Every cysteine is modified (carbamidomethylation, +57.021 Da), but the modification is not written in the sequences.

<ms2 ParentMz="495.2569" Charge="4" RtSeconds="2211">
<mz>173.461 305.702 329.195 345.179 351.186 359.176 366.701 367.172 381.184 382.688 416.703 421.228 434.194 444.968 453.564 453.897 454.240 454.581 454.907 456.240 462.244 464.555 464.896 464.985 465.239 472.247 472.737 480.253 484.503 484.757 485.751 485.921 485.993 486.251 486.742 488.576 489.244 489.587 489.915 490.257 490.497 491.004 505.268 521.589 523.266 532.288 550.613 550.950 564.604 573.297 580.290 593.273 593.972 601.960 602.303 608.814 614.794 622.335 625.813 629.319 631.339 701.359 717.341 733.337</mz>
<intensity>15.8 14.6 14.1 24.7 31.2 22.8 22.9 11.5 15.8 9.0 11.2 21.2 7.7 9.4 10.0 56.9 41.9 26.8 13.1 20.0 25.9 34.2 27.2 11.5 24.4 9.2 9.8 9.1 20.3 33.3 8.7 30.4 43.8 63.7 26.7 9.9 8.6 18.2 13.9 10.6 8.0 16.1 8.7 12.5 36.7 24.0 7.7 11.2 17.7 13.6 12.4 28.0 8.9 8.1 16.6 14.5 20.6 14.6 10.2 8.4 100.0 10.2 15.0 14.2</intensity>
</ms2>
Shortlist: none found

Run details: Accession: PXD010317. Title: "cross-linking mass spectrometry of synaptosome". The sample analysed here came from Mus musculus. Synaptosomes/microsomes isolated by sucrose-gradient centrifugation, cross-linked with 1 mM DSSO, reduced, alkylated, Lys-C/trypsin digested, SCX fractionated; C18 reversed-phase LC on Orbitrap with CID-MS2-MS3-ETD-MS2 acquisition. Digestion of the proteins employed trypsin. Measured on LTQ Orbitrap Elite (CID).